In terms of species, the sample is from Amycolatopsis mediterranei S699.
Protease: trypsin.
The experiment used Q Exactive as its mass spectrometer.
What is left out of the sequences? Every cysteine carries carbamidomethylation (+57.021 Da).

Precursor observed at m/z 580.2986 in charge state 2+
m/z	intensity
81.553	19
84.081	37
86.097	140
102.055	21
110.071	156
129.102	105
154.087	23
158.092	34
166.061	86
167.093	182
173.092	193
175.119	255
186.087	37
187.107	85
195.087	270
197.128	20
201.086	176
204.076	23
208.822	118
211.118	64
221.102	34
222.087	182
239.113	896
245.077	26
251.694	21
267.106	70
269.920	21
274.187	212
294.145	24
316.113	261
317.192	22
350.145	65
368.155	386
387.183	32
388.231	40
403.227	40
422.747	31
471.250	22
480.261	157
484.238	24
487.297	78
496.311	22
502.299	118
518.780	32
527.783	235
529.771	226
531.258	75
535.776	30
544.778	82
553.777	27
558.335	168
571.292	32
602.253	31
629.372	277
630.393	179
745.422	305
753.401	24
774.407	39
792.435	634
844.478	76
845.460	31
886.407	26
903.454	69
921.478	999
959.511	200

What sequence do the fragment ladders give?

Given a precursor m/z of 580.2986 and a charge of 2+, the neutral mass equals 1158.583 Da.

y series, read from the C-terminus, starting from water plus a proton (19.018):
y1 175.119: +156.101 = R
y3 317.192: +142.073 = maybe A + A
y4 388.231: +71.039 = A
y5 487.297: +99.066 = V
y6 558.335: +71.038 = A
y7 629.372: +71.037 = A
y8 792.435: +163.063 = Y
y9 921.478: +129.043 = E
Last y ion to whole peptide (MH+): 238.11 = a gap that may be H + T (this step gives no order)

The b series is read from the N-terminus and starts from a proton (1.007):
b2 239.113: +238.106 = a gap that may be H + T (this step gives no order)
b3 368.155: +129.042 = E
b5 602.253: +234.098 = a gap that may be A + Y, or F + S, or H + P (this step gives no order)

Sequence with mass gaps: (238.106 Da)EYAAVA(142.073 Da)R.

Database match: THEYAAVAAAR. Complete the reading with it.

TH weighs 238.107, for the gap of 238.106.
AA weighs 142.074, for the gap of 142.073.
Whole peptide: calculated 1158.578 Da, measured 1158.583.

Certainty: very strong
Interpreted peaks:
y1+: 175.119
y3+: 317.192
y4+: 388.231
y5+: 487.297
y6+: 558.335
y7+: 629.372
y8+: 792.435
y9+: 921.478
y10++: 529.771
b2+: 239.113
b3+: 368.155
b5+: 602.253
y1-NH3+: 158.092
b2-H2O+: 221.102
b3-H2O+: 350.145
b10-H2O++: 484.238
a2+: 211.118
precursor-H2O++: 571.292
HE internal: 267.106
E immonium: 102.055
H immonium: 110.071
Another precursor seems to contribute: AEDVDKVEVR/2 at m/z 580.30, with b2+ 201.086, y2+ 274.187, b3+ 316.113, y3+ 403.227, y4+ 502.299, y5+ 630.393, y6+ 745.422, y8+ 959.511